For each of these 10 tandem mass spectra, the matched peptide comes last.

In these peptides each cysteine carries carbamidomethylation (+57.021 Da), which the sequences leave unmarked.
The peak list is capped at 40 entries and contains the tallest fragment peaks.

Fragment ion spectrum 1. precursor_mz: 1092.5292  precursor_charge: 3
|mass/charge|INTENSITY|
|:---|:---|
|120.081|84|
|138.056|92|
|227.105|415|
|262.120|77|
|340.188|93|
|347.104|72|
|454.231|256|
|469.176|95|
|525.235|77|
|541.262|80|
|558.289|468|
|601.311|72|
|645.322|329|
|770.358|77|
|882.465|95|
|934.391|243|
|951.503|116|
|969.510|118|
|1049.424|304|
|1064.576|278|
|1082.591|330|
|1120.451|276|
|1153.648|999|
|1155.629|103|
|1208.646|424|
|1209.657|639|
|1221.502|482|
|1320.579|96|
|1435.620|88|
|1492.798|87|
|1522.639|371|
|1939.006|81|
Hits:
1. LVGFHGTGLSIAPEINFSDVTADCESPNEAK, probability 0.90
PTMs: only the fixed ones
Bonds covered: 13 of 30
Order not fixed by the main ion series: L1-S10, P13-I15, N16-F17, C24-E25, P27-K31
Fragment annotation:
558.29,y5
645.32,y6
934.39,y8
1049.42,y9
1120.45,y10
1221.50,y11
1320.58,y12
1435.62,y13
1522.64,y14
969.51,b10
1082.59,b11
1153.65,b12
1492.80,b15
541.26,y5-17
951.50,b10-18
1064.58,b11-18
227.11,int. PE
262.12,int. NF
340.19,int. PEI
347.10,int. ADC
454.23,int. PEIN
120.08,imm. F

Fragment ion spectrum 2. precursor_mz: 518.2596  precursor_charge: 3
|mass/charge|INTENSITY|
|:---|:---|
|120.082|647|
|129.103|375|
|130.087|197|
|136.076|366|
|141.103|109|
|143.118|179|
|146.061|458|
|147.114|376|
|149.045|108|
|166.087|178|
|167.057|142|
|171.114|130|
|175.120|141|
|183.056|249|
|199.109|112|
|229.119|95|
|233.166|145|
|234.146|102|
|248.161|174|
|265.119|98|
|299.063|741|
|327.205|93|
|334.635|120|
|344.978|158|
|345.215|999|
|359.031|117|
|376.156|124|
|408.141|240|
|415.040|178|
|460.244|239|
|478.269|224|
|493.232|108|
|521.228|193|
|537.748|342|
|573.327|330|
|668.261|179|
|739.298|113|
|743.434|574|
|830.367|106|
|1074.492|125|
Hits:
1. YEDLM[Oxidation]AAGIIDPTK, probability 0.99
PTMs: oxidation on M5
Bonds covered: 10 of 13
Order not fixed by the main ion series: Y1-D3, G8-I9
Fragment annotation:
147.11,y1
248.16,y2
345.22,y3
460.24,y4
573.33,y5
743.43,y7
408.14,b3
521.23,b4
668.26,b5
739.30,b6
129.10,y1-18
130.09,y1-17
327.21,y3-18
265.12,a2
493.23,a4
143.12,int. GI-28
171.11,int. GI
199.11,int. PT
229.12,int. DL
376.16,int. DLM[Oxidation]
136.08,imm. Y

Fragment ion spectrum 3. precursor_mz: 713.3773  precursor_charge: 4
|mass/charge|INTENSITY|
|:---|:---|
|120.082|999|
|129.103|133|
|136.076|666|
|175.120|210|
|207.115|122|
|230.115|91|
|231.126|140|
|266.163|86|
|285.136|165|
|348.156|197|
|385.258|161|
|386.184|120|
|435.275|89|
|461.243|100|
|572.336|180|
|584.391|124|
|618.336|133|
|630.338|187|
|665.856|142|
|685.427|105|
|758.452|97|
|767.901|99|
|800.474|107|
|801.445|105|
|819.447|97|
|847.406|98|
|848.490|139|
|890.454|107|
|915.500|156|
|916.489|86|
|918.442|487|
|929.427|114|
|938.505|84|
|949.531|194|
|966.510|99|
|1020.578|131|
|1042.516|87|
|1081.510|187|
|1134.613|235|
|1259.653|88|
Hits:
1. KHPGVAAASFFTQSSTVNATYIHFLR, probability 0.90
PTMs: none
Bonds covered: 11 of 25
Order not fixed by the main ion series: K1-H2, P3-S9, F11-V17, F24-L25
Fragment annotation:
175.12,y1
435.28,y3
572.34,y4
685.43,y5
848.49,y6
949.53,y7
1020.58,y8
1134.61,y9
266.16,b2
819.45,b9
966.51,b10
801.45,b9-18
230.12,int. TQ
285.14,int. HF
120.08,imm. F
136.08,imm. Y

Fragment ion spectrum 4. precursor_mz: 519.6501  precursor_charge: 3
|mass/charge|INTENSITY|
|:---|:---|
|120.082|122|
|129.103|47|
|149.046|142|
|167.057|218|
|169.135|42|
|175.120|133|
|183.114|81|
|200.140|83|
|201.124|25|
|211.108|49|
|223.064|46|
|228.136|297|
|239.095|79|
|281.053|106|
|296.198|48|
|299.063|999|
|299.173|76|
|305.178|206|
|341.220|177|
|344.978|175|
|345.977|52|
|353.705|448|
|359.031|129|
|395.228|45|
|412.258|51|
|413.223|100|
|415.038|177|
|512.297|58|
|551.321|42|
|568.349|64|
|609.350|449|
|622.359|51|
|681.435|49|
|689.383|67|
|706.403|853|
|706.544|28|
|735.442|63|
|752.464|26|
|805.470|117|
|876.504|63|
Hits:
1. LNLLNLAVPPVTHR, probability 0.99
PTMs: none
Bonds covered: 10 of 13
Order not fixed by the main ion series: L1-N2, L4-N5, T12-H13
Fragment annotation:
175.12,y1
413.22,y3
512.30,y4
609.35,y5
305.18,y5^2+
706.40,y6
353.71,y6^2+
805.47,y7
876.50,y8
228.14,b2
341.22,b3
568.35,b5
681.44,b6
752.46,b7
689.38,y6-17
211.11,b2-17
551.32,b5-17
735.44,b7-17
200.14,a2
183.11,int. VT-18
201.12,int. VT
299.17,int. NLA
395.23,int. PPVT
412.26,int. LNLA

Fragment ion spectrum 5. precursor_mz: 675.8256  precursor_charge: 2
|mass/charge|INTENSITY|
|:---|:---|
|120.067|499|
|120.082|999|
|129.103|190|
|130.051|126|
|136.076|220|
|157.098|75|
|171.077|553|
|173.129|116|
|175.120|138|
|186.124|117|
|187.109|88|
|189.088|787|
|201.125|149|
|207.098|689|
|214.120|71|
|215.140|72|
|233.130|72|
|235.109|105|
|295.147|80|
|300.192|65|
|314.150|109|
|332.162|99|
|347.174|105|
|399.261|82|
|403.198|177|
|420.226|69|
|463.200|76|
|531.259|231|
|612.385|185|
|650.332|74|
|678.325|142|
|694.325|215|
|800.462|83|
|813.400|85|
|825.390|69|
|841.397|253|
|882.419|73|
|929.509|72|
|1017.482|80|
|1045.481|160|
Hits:
1. YPSFAQFFGVST, probability 0.90
PTMs: none
Bonds covered: 5 of 11
Order not fixed by the main ion series: Y1-Q6, F8-G9
Fragment annotation:
120.07,y1
207.10,y2
694.33,b6
841.40,b7
1045.48,b9
189.09,y2-18
233.13,a2
813.40,a7
129.10,int. GV-28
157.10,int. GV
187.11,int. VS
235.11,int. SF
295.15,int. FF
314.15,int. PSF-18
332.16,int. PSF
347.17,int. FAQ
403.20,int. PSFA
531.26,int. PSFAQ
678.33,int. PSFAQF
120.08,imm. F
136.08,imm. Y

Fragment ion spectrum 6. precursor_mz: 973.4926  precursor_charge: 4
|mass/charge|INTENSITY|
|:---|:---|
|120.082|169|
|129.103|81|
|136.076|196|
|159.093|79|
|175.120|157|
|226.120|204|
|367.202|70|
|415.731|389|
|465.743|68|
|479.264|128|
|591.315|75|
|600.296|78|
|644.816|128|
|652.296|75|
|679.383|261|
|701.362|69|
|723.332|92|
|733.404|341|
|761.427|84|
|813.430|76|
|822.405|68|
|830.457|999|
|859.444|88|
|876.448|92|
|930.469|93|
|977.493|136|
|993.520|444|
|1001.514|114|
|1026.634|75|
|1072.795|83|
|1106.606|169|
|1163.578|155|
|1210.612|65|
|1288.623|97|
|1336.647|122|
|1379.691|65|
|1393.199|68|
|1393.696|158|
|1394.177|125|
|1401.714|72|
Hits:
1. VRDDM[Oxidation]LLAASEALAAQVTEEHYANGLIYPPFSNIR, probability 0.90
PTMs: oxidation on M5
Bonds covered: 11 of 34
Order not fixed by the main ion series: V1-L7, S10-A12, A14-G25, P30-I34
Fragment annotation:
175.12,y1
733.40,y6
367.20,y6^2+
830.46,y7
415.73,y7^2+
993.52,y8
1106.61,y9
859.44,b7
930.47,b8
465.74,b8^2+
1001.51,b9
1288.62,b12
644.82,b12^2+
1401.71,b13
701.36,b13^2+
1336.65,b25^2+
1393.20,b26^2+
813.43,y7-17
1393.70,y25-17^2+
600.30,b11-18^2+
120.08,imm. F
136.08,imm. Y

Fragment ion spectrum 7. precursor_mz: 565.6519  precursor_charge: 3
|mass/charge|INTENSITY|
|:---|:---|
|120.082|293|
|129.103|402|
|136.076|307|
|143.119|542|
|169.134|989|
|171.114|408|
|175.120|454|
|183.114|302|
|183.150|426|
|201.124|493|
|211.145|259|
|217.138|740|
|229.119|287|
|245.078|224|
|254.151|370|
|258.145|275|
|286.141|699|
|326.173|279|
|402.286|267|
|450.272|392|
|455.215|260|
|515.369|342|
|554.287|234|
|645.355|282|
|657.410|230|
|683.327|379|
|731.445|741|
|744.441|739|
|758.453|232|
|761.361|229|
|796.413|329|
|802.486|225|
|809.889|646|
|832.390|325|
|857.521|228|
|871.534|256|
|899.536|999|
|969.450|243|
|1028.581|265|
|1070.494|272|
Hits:
1. IPLDEVEPASEIVKR, probability 0.99
PTMs: none
Bonds covered: 8 of 14
Order not fixed by the main ion series: I1-P2, L3-V6, S10-E11, V13-K14
Fragment annotation:
175.12,y1
402.29,y3
515.37,y4
731.45,y6
802.49,y7
899.54,y8
450.27,y8^2+
1028.58,y9
211.15,b2
796.41,b7
183.15,a2
326.17,int. PLD
455.22,int. PLDE
554.29,int. PLDEV
683.33,int. PLDEVE

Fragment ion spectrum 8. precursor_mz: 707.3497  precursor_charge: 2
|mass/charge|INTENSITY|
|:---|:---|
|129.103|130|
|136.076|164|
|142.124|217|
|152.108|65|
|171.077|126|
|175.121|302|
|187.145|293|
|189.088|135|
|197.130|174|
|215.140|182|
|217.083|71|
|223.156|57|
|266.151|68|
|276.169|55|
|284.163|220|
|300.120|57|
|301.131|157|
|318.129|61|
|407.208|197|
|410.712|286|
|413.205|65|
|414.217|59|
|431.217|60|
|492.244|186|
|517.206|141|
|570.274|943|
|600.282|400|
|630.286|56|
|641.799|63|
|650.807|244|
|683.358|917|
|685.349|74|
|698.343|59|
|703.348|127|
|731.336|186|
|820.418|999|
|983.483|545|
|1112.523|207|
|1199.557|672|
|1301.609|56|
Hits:
1. LTSEYHIYMTR, probability 0.99
PTMs: none
Bonds covered: 10 of 10
Order not fixed by the main ion series: none
Fragment annotation:
175.12,y1
276.17,y2
407.21,y3
570.27,y4
683.36,y5
820.42,y6
410.71,y6^2+
983.48,y7
492.24,y7^2+
1112.52,y8
1199.56,y9
600.28,y9^2+
650.81,y10^2+
215.14,b2
431.22,b4
731.34,b6
641.80,y10-18^2+
197.13,b2-18
284.16,b3-18
413.21,b4-18
187.15,a2
703.35,a6
698.34,parent-18^2+
171.08,int. TS-18
189.09,int. TS
217.08,int. SE
300.12,int. TSE-18
301.13,int. YH
318.13,int. TSE
414.22,int. YHI
517.21,int. SEYH
136.08,imm. Y

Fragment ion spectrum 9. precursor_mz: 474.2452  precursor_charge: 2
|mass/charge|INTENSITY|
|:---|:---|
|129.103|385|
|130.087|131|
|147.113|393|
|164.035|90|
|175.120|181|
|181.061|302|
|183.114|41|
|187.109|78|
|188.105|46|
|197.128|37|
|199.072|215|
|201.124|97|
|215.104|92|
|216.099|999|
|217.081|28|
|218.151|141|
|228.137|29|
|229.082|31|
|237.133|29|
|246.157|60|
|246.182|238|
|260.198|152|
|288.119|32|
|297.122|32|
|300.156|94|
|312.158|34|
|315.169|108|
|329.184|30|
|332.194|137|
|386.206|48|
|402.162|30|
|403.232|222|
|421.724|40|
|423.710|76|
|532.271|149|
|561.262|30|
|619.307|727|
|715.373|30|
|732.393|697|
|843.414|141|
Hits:
1. SQISEANAK, probability 0.99
PTMs: none
Bonds covered: 7 of 8
Order not fixed by the main ion series: S1-Q2
Fragment annotation:
147.11,y1
218.15,y2
332.19,y3
403.23,y4
532.27,y5
619.31,y6
732.39,y7
216.10,b2
329.18,b3
129.10,y1-18
130.09,y1-17
201.12,y2-17
315.17,y3-17
386.21,y4-17
421.72,y8-18^2+
199.07,b2-17
312.16,b3-17
188.11,a2
217.08,int. SE
288.12,int. SEA
402.16,int. SEAN

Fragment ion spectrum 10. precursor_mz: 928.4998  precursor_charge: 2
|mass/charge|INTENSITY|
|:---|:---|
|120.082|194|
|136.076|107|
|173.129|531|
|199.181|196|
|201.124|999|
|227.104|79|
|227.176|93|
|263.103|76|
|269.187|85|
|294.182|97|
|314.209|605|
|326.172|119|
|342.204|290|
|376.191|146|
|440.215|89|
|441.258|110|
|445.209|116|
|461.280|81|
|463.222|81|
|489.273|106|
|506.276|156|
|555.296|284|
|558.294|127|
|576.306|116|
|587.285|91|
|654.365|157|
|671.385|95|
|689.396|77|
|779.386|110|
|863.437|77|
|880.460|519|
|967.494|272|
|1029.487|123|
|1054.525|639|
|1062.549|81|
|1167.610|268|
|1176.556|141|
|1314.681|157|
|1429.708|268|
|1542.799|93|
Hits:
1. TVLIDFISSPEVNFFK, probability 0.99
PTMs: none
Bonds covered: 11 of 15
Order not fixed by the main ion series: T1-V2, P10-E11, N13-F14, F15-K16
Fragment annotation:
294.18,y2
555.30,y4
654.37,y5
880.46,y7
967.49,y8
1054.53,y9
1167.61,y10
1314.68,y11
1429.71,y12
1542.80,y13
201.12,b2
314.21,b3
689.40,b6
863.44,y7-17
671.39,b6-18
173.13,a2
199.18,int. LI-28
227.10,int. PE
227.18,int. LI
263.10,int. DF
326.17,int. PEV
342.20,int. LID
376.19,int. IDF
440.22,int. PEVN
463.22,int. DFIS
489.27,int. LIDF
587.29,int. PEVNF
120.08,imm. F

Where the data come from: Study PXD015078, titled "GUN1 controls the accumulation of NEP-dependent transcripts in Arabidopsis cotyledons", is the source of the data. Organism of origin: Arabidopsis thaliana. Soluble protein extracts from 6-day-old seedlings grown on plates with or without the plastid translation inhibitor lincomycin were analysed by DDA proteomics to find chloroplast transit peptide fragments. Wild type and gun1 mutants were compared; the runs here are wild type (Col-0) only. Protein cleavage by trypsin. Acquisition instrument: Q Exactive.